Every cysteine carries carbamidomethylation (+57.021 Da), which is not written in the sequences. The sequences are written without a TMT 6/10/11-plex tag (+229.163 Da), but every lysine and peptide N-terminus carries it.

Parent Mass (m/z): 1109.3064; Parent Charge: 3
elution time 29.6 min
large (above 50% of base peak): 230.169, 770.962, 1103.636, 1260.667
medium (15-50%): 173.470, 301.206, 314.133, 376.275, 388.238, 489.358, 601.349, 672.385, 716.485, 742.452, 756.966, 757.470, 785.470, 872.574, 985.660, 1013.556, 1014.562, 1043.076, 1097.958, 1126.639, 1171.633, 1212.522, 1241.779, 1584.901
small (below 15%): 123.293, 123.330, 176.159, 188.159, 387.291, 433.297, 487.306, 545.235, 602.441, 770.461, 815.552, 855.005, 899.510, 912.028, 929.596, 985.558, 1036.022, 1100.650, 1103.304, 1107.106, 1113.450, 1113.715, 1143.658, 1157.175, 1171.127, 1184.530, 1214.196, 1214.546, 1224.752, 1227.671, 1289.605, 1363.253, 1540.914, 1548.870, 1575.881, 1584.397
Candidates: unassigned

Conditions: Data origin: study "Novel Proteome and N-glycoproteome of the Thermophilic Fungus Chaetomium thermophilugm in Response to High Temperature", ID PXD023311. The biological source of the sample is Thermochaetoides thermophila. Conditions of this sample: strain: CGMCC 3.17990; material: mycelium; medium: CCM medium; time: 3 days growth; temperature: 30, 50 and 55 °C mixed in one TMT set; fraction: 7. The peptides result from digestion with trypsin. Instrument: Q Exactive Plus; fragmentation: HCD.